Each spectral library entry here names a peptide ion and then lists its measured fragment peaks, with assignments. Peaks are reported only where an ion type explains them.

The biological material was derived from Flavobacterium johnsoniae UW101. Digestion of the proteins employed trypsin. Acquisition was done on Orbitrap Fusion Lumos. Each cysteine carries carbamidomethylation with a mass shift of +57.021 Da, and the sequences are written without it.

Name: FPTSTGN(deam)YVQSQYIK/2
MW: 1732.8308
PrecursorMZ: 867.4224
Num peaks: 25
147.112 555 y1
171.112 444 internal-PT-CO
181.097 319 internal-PT-H2O
199.107 476 internal-PT
216.098 290 internal-QS
245.128 729 b2
260.196 377 y2
346.175 438 b3
423.260 409 y3
433.207 239 b4
638.350 748 y5
706.306 238 b7
749.387 315 y6-NH3
766.408 627 y6
793.890 278 y14++
794.390 417 y14++ isotope
865.479 456 y7
869.370 245 b8
968.436 217 b9
1028.539 453 y8
1143.563 335 y9
1200.590 778 y10
1301.632 732 y11
1388.669 955 y12
1489.717 999 y13
Estimated probability: 99%

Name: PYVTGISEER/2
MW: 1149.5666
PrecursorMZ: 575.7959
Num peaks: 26
136.075 136 imm Y
158.092 18 y1-NH3
175.119 124 y1
201.124 26 internal-VT
233.128 919 a2
235.144 39 internal-YV-CO
258.145 20 internal-VTG
261.123 729 b2
263.139 21 internal-YV
287.135 34 y2-NH3
304.162 140 y2
360.192 120 b3
443.229 17 b4-H2O
461.241 22 b4
503.210 24 y4-NH3
518.260 26 b5
520.236 111 y4
633.320 69 y5
690.341 352 y6
773.378 36 y7-H2O
774.366 37 y7-NH3
791.389 955 y7
872.446 51 y8-H2O
890.457 999 y8
1035.510 40 y9-H2O
1053.519 479 y9
Estimated probability: 90%

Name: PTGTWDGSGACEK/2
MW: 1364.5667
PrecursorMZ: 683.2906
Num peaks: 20
129.102 198 y1-H2O
147.112 166 y1
159.091 157 imm W
171.113 775 a2
199.108 409 b2
238.119 127 b3-H2O
256.130 156 b3
339.166 210 b4-H2O
357.177 256 b4
436.186 474 y3
507.225 121 y4
564.246 257 y5
651.275 213 y6
708.299 850 y7
823.325 903 y8
992.382 170 y9-NH3
1009.406 766 y9
1110.449 230 y10
1167.473 999 y11
1268.517 598 y12
Estimated probability: 99%

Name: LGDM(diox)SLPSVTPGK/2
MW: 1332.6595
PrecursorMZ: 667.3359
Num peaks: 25
129.102 147 y1-H2O
147.112 80 y1
171.112 78 b2
204.134 130 y2
279.064 128 internal-DM(diox)
283.176 56 y3-H2O
284.160 70 y3-NH3
286.139 134 b3
301.187 940 y3
336.086 105 internal-GDM(diox)
348.086 77 internal-DM(diox)S-H2O
366.096 82 internal-DM(diox)S
384.224 51 y4-H2O
385.208 198 y4-NH3
402.234 392 y4
449.169 67 b4
508.206 130 a5
518.193 143 b5-H2O
536.200 84 b5
631.274 80 b6-H2O
685.387 999 y7
798.469 102 y8
885.502 177 y9
1048.530 55 y10
1220.581 193 y12
Estimated probability: 90%

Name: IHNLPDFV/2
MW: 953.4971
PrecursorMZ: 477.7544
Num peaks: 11
110.071 101 imm H
118.086 499 y1
120.080 999 imm F
213.087 310 internal-PD
223.155 81 a2
251.150 562 b2
265.154 151 y2
360.154 151 internal-PDF
365.193 795 b3
690.359 211 b6
837.421 81 b7
Estimated probability: 85%